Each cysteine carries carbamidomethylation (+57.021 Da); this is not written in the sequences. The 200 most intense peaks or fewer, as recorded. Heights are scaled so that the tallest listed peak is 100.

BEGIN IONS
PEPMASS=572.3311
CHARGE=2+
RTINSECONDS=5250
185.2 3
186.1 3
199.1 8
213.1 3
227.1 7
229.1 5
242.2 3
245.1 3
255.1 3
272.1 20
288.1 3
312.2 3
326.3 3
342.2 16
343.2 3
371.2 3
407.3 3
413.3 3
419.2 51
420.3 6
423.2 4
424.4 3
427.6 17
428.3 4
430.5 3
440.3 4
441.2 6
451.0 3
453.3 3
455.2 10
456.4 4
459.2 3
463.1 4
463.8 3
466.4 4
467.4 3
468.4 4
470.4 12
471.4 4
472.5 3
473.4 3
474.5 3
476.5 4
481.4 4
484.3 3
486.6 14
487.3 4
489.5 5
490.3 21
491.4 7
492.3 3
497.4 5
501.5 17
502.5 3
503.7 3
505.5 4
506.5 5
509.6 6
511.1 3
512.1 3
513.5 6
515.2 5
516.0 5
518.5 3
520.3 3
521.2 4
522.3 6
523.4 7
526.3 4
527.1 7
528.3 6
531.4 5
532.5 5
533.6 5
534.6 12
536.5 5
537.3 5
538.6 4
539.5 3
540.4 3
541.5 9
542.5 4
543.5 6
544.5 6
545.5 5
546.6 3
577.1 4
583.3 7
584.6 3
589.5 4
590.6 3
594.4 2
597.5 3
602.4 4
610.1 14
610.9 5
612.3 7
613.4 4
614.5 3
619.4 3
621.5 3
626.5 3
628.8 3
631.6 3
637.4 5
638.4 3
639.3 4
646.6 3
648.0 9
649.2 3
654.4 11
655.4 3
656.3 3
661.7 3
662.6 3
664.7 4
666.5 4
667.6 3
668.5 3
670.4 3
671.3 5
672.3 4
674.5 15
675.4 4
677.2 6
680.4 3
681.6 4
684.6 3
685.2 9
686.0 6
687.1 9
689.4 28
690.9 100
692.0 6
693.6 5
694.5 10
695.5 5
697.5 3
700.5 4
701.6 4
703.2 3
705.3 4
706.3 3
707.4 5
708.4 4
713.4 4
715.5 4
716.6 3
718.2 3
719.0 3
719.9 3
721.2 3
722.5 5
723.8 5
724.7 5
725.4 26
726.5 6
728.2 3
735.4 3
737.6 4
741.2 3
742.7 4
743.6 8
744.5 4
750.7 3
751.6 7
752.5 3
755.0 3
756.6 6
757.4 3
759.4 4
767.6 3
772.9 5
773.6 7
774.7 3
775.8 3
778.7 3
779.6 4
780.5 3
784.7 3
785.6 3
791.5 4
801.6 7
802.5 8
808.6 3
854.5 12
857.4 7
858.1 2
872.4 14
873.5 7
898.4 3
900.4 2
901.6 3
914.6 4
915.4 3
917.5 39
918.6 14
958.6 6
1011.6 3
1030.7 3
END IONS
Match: ILDLQAAFPR (confident, 99%)
Chemical formula: C53H86N14O14
Precursor error: +2.5 ppm
Intensity explained: 26%
Backbone bonds with an ion: 7 of 9
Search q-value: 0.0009
Observed mass: 1142.648 Da
Order taken from the database: P9-R10
Fragment ions:
y2+	272.1
b3+	342.2
y3+	419.2
y3+ M+1	420.3
b4+	455.2
b4+ M+1	456.4
y4+	490.3
y4+ M+1	491.4
b5+	583.3
b6+	654.4
b6+ M+1	655.4
y6+	689.4
b7+	725.4
b7+ M+1	726.5
y7+	802.5
b8-H2O+	854.5
b8+	872.4
b8+ M+1	873.5
y8+	917.5
y8+ M+1	918.6

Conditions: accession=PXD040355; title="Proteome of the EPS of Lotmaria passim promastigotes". The protein sample was treated with trypsin for digestion. Instrument: LTQ Orbitrap Velos; fragmentation: CID. Fragment tolerance: 0.5 m/z.